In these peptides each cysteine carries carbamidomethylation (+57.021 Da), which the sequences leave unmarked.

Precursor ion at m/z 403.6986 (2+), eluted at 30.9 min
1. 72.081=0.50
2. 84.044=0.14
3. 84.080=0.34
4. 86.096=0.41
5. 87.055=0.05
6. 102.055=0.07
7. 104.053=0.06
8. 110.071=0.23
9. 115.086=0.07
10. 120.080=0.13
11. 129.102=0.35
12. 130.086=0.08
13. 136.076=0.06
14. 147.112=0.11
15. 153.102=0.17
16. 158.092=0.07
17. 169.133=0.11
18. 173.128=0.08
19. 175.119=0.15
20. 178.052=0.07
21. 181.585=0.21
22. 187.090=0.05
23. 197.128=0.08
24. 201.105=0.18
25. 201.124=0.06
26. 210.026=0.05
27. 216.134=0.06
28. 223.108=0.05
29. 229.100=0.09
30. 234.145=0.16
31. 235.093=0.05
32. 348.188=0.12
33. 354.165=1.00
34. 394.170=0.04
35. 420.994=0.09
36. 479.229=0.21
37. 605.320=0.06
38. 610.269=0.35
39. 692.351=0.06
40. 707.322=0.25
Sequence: VPMMNSK
P(correct): 99%
Other contenders: none
Modifications: none | Molecular formula: C33H59N9O10S2 | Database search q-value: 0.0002 | From protein: Plasma protease C1 inhibitor (SERPING1, P05155) | Location: 322-328 | Species: Homo sapiens | Neutral mass: 805.383 Da | Stretches of unproven order: none
Annotated peaks:
72.08,imm(V)
84.08,imm(K-NH3)
87.06,imm(N)
104.05,imm(M)
129.10,y1-H2O
130.09,y1-NH3
147.11,y1
169.13,a2
197.13,b2
201.11,int. PM-CO
216.13,y2-H2O
229.10,int. PM
234.15,y2
348.19,y3
354.17,y6^2
479.23,y4
610.27,y5
707.32,y6

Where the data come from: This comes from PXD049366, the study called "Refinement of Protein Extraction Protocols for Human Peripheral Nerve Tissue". The origin of the sample is Homo sapiens. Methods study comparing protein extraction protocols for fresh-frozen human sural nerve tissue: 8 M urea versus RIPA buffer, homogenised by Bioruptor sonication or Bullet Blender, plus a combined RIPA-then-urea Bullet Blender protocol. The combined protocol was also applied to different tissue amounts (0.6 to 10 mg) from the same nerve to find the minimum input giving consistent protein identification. Conditions of this sample: material: sural nerve tissue, fresh frozen; extract: RIPA buffer then 8 M urea, Bullet Blender; dose: 600 µg tissue. Peptides were generated by digestion with trypsin. Acquisition details: instrument Orbitrap Eclipse, fragmentation HCD.